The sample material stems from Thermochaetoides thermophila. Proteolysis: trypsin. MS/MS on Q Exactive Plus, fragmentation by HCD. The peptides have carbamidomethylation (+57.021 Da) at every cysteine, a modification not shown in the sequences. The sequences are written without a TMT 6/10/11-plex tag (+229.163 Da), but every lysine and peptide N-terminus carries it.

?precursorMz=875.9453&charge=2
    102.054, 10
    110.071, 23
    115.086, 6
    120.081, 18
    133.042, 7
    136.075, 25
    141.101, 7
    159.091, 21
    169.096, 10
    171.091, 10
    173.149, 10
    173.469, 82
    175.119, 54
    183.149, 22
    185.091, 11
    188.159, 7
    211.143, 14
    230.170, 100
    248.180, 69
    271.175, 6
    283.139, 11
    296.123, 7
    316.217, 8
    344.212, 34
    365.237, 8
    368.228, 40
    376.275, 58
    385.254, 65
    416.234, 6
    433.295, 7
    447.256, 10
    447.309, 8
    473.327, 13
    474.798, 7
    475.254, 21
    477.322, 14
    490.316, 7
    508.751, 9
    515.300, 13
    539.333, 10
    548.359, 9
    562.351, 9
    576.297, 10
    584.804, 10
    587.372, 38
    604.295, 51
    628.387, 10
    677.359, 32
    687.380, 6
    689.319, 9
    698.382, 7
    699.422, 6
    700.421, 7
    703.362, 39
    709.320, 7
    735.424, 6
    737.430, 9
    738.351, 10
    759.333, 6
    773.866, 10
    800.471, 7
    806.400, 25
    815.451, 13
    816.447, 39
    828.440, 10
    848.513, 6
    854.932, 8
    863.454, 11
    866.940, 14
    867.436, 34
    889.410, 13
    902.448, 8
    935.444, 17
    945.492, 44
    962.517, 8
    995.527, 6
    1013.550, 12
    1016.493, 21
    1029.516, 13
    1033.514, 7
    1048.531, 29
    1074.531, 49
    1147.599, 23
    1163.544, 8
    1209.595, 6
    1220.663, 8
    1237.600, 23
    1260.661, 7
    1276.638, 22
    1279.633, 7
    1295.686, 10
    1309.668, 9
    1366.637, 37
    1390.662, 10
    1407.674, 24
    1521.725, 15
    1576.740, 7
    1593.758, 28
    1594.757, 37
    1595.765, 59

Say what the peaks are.
| m/z | ion |
|---|---|
| 230.17 | whole tag |
| 385.25 | y3 |
| 175.12 | y1 |
| 604.30 | b3 |
| 1074.53 | b7 |
| 945.49 | b6 |
| 368.23 | y3-NH3 |
| 703.36 | b4 |
| 816.45 | b5 |
| 1366.64 | b9 |
| 867.44 | p-NH3^2 |
| 344.21 | b1 |
| 677.36 | y5 |
| 1048.53 | y8 |
| 806.40 | y6 |
| 136.08 | immonium Y |
| 1407.67 | y11 |
| 1237.60 | b8 |
| 1147.60 | y9 |
| 183.15 | internal-PL-CO |
| 1276.64 | y10 |
| 475.25 | b2 |
| 935.44 | y7 |
| 866.94 | p-H2O^2 |
| 211.14 | internal-PL |
| 1390.66 | y11-NH3 |
| 447.26 | a2 |
| 102.05 | immonium E |
| 576.30 | a3 |
| 316.22 | a1 |
| 1209.60 | a8 |
| 271.18 | y2-NH3 |

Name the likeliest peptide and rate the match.
1. NMEVLEEYEPLR (confidence 99%)

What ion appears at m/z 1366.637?
m/z: 1366.637 | Ion: b9 | Description: the first 9 residues (NMEVLEEYE), charge 1+

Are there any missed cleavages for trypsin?
None.

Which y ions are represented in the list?
y1, y3, y5, y6, y7, y8, y9, y10 and y11.